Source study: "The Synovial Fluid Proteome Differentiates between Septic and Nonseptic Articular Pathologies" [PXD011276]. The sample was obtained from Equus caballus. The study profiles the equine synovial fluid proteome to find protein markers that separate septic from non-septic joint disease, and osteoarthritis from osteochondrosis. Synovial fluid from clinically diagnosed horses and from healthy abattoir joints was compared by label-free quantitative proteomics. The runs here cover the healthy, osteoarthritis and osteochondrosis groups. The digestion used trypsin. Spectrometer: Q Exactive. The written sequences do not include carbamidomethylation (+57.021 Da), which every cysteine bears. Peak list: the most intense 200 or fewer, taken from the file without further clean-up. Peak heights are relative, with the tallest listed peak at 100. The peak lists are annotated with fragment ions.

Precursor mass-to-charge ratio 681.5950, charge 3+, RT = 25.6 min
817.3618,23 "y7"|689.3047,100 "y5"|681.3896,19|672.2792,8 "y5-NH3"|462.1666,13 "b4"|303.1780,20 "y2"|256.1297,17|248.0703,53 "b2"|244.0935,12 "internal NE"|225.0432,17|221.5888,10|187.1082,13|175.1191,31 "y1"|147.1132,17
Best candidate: SCVDVNECDM(+15.99)GAPCEQR
Match probability: 0.90
Mods: oxidation on M10 | Calculated monoisotopic mass: 2041.7598 Da | Precursor mass error: +1.6 ppm | Explained intensity: 74% | Backbone bonds with an ion: 6 of 16 | Precursor neutral mass: 2041.763 Da | Order not shown by the fragments: S1-C2, V3-D4, V5-M10, G11-A12, P13-E15